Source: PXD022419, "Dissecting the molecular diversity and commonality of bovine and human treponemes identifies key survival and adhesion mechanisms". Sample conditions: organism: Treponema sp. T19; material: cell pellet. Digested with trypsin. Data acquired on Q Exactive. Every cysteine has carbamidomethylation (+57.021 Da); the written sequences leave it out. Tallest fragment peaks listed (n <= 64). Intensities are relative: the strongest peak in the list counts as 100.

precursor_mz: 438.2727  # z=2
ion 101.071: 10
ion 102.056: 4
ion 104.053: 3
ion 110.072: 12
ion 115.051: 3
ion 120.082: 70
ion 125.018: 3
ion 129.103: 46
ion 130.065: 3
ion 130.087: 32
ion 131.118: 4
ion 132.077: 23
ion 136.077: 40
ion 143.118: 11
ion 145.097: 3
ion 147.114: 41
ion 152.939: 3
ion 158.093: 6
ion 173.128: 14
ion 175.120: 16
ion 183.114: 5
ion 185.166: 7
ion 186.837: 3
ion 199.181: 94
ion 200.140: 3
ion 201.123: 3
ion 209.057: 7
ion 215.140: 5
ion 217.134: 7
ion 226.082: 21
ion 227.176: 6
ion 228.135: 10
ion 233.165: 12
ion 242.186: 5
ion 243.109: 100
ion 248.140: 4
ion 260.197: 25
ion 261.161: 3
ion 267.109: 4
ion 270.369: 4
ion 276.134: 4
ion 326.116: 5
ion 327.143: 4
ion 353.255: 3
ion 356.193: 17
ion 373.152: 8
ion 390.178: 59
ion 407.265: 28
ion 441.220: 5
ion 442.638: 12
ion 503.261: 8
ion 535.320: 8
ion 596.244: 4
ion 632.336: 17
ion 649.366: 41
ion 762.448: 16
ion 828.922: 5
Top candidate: LINQFLK (firm)
Elemental formula: C42H70N10O10
Mass error: +3.7 ppm
Intensity explained: 72%
Bonds covered: 6 of 6
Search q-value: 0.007
Protein: Magnesium transporter MgtE (HMPREF9195_00181, A0AA87THP4)
Position in protein: 121-127
Annotated peaks: 101.07 immonium Q, 120.08 immonium F, 129.10 y1-H2O, 130.09 y1-NH3, 147.11 y1, 199.18 a2, 200.14 internal IN-CO, 227.18 b2, 228.14 internal IN, 233.17 internal FL-CO, 242.19 y2-H2O, 243.11 internal NQ, 248.14 internal QF-CO, 260.20 y2, 261.16 internal FL, 276.13 internal QF, 356.19 internal INQ, 390.18 internal NQF, 407.27 y3, 503.26 internal INQF, 535.32 y4, 632.34 y5-NH3, 649.37 y5, 762.45 y6